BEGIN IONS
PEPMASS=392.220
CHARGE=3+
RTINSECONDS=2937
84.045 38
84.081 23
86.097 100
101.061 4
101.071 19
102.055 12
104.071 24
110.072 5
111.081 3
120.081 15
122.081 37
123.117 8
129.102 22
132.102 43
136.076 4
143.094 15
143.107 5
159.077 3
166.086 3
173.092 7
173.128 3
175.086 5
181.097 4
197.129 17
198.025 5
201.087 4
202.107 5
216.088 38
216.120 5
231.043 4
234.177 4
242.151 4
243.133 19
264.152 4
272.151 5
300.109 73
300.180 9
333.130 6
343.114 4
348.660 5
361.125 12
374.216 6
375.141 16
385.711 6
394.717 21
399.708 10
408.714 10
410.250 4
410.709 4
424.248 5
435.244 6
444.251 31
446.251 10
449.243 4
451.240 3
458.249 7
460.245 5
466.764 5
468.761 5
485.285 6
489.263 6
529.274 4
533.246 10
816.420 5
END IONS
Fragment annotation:
  84.05 Imm-E-H2O
  84.08 Imm-K-NH3
  86.10 Imm-L/I
  101.07 Imm-Q
  102.06 Imm-E
  132.10 y(1)
  242.15 y(2)-H2O
  243.13 y(2)-NH3
  399.71 b(7)-H2O++
  408.71 b(7)++
  449.24 b(8)-H2O++
  458.25 b(8)++
  529.27 b(4)
  816.42 b(7)
Possible peptides:
* REKDSSLVQL: probable
Modified residues: none
Molecular formula: C49H87N15O18
Explained intensity: 37%
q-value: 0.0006

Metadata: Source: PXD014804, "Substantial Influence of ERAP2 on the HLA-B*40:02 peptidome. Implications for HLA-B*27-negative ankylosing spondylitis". The sample under study is from Homo sapiens. Recorded for this sample: strain: HMy2.C1R transfected with HLA-B*40:02; material: B lymphoblastoid cells; extract: HLA class I-bound peptides (W6/32 immunoaffinity, acid elution). The spectra come from peptides that were not subjected to protease digestion. Peptides were fragmented with HCD and the spectra were recorded on Q Exactive.